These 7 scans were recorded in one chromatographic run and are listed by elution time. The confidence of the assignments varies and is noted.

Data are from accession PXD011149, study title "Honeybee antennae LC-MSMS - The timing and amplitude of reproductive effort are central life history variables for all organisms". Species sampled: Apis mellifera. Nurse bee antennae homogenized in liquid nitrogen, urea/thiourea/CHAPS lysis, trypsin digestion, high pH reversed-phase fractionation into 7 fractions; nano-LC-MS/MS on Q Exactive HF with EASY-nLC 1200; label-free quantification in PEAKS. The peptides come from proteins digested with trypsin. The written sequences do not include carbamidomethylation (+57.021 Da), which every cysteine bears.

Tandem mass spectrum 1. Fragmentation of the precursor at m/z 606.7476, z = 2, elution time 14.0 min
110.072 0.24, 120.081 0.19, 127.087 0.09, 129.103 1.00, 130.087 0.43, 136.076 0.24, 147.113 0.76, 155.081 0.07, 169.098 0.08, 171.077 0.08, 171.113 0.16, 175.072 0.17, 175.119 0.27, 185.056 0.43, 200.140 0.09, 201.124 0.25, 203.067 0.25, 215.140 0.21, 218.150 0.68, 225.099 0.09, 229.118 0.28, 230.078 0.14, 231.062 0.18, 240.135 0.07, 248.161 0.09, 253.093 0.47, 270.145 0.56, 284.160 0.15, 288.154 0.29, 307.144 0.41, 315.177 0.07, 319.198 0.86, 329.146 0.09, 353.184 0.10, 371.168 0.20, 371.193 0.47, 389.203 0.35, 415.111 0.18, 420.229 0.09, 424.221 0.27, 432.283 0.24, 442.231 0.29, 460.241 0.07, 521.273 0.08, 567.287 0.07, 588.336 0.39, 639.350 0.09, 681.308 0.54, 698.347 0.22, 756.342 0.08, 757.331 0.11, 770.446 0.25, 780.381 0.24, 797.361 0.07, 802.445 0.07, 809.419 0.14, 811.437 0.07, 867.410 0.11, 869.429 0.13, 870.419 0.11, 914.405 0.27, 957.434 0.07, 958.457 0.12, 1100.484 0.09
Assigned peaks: 129.103: y1-H2O, 130.087: y1-NH3, 147.113: y1, 203.067: a2, 231.062: b2, 307.144: y2, 415.111: b4-H2O, 420.229: y3, 521.273: y4, 681.308: y5, 780.381: y6, 867.410: y7
Proposed sequence: DDDSVCTICK
Conf.: high, 99%
Intensity explained: 28%; Neutral mass: 1211.481 Da; Cleavage: one end was not made by the enzyme

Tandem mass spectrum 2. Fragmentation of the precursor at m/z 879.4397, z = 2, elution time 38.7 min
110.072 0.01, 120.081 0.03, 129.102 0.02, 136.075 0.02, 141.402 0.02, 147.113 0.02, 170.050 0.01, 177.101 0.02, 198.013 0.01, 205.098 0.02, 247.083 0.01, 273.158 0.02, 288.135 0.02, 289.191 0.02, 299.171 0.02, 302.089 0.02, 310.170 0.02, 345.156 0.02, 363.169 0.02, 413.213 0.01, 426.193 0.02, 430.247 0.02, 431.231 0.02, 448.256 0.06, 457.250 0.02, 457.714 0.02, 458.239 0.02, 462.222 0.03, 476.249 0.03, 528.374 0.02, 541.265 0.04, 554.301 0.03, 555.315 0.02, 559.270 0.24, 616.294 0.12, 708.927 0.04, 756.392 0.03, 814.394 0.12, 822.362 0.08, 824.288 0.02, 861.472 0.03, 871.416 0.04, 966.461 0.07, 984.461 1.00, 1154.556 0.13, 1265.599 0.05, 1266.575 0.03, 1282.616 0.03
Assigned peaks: 120.081: immonium F, 129.102: y1-H2O, 147.113: y1, 177.101: a2, 205.098: b2, 288.135: b3-H2O, 299.171: int(GLQ), 345.156: b4-H2O, 363.169: b4, 448.256: a5, 458.239: b5-H2O, 476.249: b5, 541.265: y5-H2O, 559.270: y5, 616.294: y6, 756.392: b8-H2O, 814.394: y8, 871.416: y9, 966.461: y10-H2O, 984.461: y10, 1154.556: y12, 1265.599: y13-NH3, 1282.616: y13
Proposed sequence: GFTGLQGLP(ox)GPTGP(ox)P(ox)GEK
Conf.: medium, 75%
Other contenders: other (very low, 25%)
Neutral mass: 1756.865 Da

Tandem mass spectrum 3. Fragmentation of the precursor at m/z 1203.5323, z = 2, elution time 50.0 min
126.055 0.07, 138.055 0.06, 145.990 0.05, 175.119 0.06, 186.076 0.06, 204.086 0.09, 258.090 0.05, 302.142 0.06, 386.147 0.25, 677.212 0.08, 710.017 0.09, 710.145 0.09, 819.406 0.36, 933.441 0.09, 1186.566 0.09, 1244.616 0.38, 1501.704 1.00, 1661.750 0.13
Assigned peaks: 175.119: y1, 258.090: int(PC), 386.147: int(PCQ), 677.212: int(PCQMC), 819.406: y7, 933.441: y8, 1244.616: y11, 1501.704: y13, 1661.750: y14
Proposed sequence: NIPCQMCPCPLTNPSNQFAR with an M+1 precursor
Conf.: medium, 70%
Other contenders: N(deam)IPCQMCPCPLTNPSNQFAR (very low, 15%); other (very low, 15%)
Neutral mass: 2405.050 Da (M+1 peak)

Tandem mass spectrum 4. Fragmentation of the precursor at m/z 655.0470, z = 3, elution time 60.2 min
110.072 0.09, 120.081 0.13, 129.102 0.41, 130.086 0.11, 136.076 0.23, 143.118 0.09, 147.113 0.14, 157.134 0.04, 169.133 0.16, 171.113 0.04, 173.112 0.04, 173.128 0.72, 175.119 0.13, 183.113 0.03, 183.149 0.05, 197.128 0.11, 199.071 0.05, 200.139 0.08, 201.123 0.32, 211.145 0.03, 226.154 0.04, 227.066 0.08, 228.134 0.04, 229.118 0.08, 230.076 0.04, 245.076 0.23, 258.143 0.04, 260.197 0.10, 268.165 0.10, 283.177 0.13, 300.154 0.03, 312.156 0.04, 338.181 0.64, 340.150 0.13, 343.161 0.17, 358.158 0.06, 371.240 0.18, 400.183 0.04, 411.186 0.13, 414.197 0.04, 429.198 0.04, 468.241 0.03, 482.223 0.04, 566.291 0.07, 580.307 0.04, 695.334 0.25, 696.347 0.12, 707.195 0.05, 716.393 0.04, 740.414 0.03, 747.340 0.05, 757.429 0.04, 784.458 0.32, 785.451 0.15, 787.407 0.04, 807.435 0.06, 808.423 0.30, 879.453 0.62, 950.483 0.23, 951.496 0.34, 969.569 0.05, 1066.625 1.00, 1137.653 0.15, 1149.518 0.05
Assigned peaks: 129.102: y1-H2O, 130.086: y1-NH3, 147.113: y1, 173.128: a2, 183.113: b2-H2O, 201.123: b2, 260.197: y2, 283.177: int(PGK), 300.154: int(DLA), 343.161: int(LND), 400.183: int(GLND), 414.197: int(NDLA), 696.347: b7-NH3, 740.414: y14++, 784.458: y7, 969.569: y9, 1066.625: y10, 1137.653: y11
Proposed sequence: SLLGLNDLAPGKPVQAEIK
Conf.: fairly high, 90%
Intensity explained: 41%; Neutral mass: 1962.119 Da; Cleavage: one end was not made by the enzyme

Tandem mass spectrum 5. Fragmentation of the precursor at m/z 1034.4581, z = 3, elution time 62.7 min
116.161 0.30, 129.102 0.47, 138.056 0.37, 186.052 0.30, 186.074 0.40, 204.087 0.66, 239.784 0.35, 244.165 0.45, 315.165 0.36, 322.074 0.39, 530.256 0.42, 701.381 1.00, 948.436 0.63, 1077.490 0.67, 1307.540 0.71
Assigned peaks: 129.102: y1-H2O, 244.165: y2, 315.165: b3, 701.381: y7, 948.436: y9, 1077.490: y10, 1307.540: y12
Proposed sequence: NSLKGEEEIFDMDGINDDESCPTASTPK with an M+2 precursor
Conf.: low, 60%
Other contenders: other (low, 40%)
Neutral mass: 3100.352 Da (M+2 peak)

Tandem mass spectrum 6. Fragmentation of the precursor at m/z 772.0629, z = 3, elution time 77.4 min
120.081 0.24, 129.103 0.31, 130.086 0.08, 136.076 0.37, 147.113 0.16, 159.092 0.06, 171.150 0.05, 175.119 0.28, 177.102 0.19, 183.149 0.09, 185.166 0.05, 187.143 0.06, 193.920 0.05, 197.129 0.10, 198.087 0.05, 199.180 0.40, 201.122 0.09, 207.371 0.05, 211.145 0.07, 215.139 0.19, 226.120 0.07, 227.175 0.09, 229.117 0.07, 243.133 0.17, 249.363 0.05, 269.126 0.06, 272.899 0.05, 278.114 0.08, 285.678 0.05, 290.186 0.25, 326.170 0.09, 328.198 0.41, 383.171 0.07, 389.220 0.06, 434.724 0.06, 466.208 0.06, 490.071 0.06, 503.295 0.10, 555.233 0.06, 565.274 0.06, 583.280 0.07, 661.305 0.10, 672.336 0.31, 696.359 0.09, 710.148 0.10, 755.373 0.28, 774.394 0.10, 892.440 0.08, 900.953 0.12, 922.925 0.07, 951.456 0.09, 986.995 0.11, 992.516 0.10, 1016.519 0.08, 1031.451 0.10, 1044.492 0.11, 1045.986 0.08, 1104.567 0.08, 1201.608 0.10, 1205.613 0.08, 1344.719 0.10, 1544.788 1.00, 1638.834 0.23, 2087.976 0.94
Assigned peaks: none
Proposed sequence: no confident match
Neutral mass: 2313.167 Da

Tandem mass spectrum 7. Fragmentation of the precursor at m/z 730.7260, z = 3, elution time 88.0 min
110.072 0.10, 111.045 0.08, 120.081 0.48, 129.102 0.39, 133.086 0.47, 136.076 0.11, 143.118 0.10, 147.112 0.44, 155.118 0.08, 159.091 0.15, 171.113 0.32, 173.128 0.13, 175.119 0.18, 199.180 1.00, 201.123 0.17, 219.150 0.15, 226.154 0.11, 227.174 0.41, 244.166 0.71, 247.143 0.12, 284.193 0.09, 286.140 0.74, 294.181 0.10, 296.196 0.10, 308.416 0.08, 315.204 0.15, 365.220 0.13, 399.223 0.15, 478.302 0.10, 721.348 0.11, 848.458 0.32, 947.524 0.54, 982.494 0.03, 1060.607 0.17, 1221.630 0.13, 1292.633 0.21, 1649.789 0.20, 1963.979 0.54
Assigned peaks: 129.102: y1-H2O, 147.112: y1, 199.180: a2, 226.154: y2-H2O, 227.174: b2, 244.166: y2, 296.196: b3-H2O, 315.204: y3, 982.494: y18++, 1221.630: y11, 1292.633: y12, 1963.979: y18
Proposed sequence: ILSETQLLAQTIGENIEAPK plus a sodium ion in place of a proton (+21.982 Da), site not determined
Conf.: low, 40%
Other contenders: other (low, 60%)
Neutral mass: 2189.156 Da